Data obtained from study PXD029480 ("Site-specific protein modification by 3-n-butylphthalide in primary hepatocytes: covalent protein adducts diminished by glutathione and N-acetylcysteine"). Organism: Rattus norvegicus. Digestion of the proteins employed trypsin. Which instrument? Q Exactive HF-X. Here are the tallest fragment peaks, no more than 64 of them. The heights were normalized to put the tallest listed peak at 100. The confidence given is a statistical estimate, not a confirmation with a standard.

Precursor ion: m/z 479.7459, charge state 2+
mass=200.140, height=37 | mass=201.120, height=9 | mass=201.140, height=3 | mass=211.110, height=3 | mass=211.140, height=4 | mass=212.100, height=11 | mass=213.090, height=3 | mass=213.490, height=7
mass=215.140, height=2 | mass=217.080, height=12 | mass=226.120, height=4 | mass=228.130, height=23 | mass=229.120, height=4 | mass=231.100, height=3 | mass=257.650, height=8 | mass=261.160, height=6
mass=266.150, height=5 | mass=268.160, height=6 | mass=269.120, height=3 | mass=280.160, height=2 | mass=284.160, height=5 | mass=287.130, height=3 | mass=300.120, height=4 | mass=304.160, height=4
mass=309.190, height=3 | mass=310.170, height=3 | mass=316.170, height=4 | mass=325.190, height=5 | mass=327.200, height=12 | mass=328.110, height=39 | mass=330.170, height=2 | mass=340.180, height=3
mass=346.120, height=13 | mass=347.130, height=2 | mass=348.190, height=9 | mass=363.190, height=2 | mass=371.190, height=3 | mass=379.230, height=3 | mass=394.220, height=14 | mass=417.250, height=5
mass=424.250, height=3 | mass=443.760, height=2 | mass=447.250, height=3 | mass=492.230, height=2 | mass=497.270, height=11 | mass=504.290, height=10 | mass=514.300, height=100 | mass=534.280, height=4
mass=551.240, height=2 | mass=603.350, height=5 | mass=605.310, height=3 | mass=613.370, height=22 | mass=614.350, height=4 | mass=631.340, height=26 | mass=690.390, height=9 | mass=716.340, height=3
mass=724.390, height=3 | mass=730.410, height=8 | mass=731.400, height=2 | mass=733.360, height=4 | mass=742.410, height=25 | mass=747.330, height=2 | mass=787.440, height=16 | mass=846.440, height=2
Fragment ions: 514.300 is y_4; 328.110 is b_3-H2O; 742.410 is y_6; 613.370 is y_5; 346.120 is b_3; 217.080 is b_2; 497.270 is y_4-NH3; 257.650 is y_4++; 417.250 is y_3; 229.120 is int(EV); 304.160 is y_2; 724.390 is y_6-H2O; 287.130 is y_2-NH3; 363.190 is y_6-NH3++
Candidate sequences:
1) DTEVPLER (near certain, 98%)
Elemental formula: C40H67N11O16 | Calculated mass: 957.4767 Da | Precursor error: +0.5 ppm | Intensity explained: 44% | Bonds covered: 5 of 7 | Protein: Pyruvate carboxylase, mitochondrial (Pc, P52873) | Position in protein: 823-830 | Neutral mass: 957.477 Da | Peptide ends: one end was not made by the enzyme